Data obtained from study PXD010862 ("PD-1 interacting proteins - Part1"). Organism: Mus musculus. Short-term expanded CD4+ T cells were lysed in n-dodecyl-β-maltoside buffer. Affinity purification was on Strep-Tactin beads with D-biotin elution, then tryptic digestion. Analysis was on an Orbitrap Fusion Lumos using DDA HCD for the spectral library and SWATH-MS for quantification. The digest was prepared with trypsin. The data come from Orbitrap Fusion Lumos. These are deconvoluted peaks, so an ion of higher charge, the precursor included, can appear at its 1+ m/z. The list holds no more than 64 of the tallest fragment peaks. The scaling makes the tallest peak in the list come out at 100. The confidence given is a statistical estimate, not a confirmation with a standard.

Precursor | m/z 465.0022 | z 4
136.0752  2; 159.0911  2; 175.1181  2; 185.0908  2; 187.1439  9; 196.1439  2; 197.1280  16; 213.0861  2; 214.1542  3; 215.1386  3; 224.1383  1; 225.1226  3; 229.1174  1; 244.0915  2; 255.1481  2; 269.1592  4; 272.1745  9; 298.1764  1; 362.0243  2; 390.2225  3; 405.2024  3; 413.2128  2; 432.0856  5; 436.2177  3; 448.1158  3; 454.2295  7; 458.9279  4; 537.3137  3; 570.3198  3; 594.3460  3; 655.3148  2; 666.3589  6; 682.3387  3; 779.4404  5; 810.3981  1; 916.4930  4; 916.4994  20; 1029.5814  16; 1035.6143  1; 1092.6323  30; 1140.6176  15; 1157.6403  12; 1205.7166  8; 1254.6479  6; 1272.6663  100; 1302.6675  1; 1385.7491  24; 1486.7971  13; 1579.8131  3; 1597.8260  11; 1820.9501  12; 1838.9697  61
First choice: QLETIDQLHLEYAKR 0.99
Modifications: none | Calculated mass: 1855.9792 Da | Precursor error: +0.3 ppm | Taxon: Mus musculus | Order taken from the database: Q1-E3, Y12-K14
Identified fragments: [(136.0752, "Y immonium"), (175.1181, "y1"), (187.1439, "internal-TI-28"), (197.1280, "internal-TI-18"), (214.1542, "a2"), (215.1386, "internal-TI"), (224.1383, "b2-18"), (225.1226, "b2-17"), (229.1174, "internal-ID"), (244.0915, "internal-DQ"), (269.1592, "y4^2"), (390.2225, "y6^2"), (454.2295, "b4-18"), (537.3137, "y4"), (570.3198, "y9-18^2"), (666.3589, "y5"), (682.3387, "b6-18"), (779.4404, "y6"), (810.3981, "b7-18"), (916.4994, "y7"), (1029.5814, "y8"), (1140.6176, "y9-17"), (1157.6403, "y9"), (1254.6479, "y10-18"), (1272.6663, "y10"), (1302.6675, "b11-18"), (1385.7491, "y11"), (1486.7971, "y12"), (1597.8260, "y13-18")]